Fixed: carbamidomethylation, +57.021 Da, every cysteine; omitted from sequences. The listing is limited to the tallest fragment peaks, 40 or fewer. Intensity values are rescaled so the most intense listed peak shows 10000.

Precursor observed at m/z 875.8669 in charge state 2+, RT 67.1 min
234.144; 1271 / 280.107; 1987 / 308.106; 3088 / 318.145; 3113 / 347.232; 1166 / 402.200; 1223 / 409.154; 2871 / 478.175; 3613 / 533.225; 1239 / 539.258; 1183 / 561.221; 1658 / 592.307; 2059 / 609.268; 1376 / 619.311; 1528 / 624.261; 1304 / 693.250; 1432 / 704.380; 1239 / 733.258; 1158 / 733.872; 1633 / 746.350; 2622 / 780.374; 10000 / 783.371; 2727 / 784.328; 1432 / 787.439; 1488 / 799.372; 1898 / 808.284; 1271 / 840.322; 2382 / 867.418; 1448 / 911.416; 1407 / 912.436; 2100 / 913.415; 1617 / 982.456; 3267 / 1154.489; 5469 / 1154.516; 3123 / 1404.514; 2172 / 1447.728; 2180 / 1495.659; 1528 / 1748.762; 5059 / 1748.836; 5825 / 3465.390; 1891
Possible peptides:
* FCTSTGDAMGMNMISK (99%)
Formula: C70H115N19O25S4; Calculated mass: 1749.7194 Da; Precursor mass error: -0.1 ppm; Intensity explained: 43%; Bond coverage: 9 of 15; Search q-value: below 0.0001; Taxon: Schizosaccharomyces pombe; Precursor neutral mass: 1749.719 Da
Annotation:
234.144; 1271 y2 / 280.107; 1987 a2 / 308.106; 3088 b2 / 318.145; 3113 ? / 347.232; 1166 y3 / 402.200; 1223 ? / 409.154; 2871 b3 / 478.175; 3613 b4-H2O / 533.225; 1239 ? / 539.258; 1183 ? / 561.221; 1658 ? / 592.307; 2059 y5 / 609.268; 1376 ? / 619.311; 1528 ? / 624.261; 1304 ? / 693.250; 1432 ? / 704.380; 1239 ? / 733.258; 1158 ? / 733.872; 1633 ? / 746.350; 2622 ? / 780.374; 10000 y7 / 783.371; 2727 ? / 784.328; 1432 ? / 787.439; 1488 ? / 799.372; 1898 ? / 808.284; 1271 ? / 840.322; 2382 b8 / 867.418; 1448 ? / 911.416; 1407 y8 / 912.436; 2100 ? / 913.415; 1617 ? / 982.456; 3267 y9 / 1154.489; 5469 y11 / 1154.516; 3123 ? / 1404.514; 2172 b13 / 1447.728; 2180 ? / 1495.659; 1528 ? / 1748.762; 5059 ? / 1748.836; 5825 ? / 3465.390; 1891 ?

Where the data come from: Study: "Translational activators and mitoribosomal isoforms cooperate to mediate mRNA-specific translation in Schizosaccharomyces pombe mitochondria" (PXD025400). The biological material was derived from Schizosaccharomyces pombe 927. Conditions of this sample: material: mitochondria; extract: anti-cMyc immunoprecipitate. Proteolysis was carried out with trypsin. Instrument: timsTOF Pro.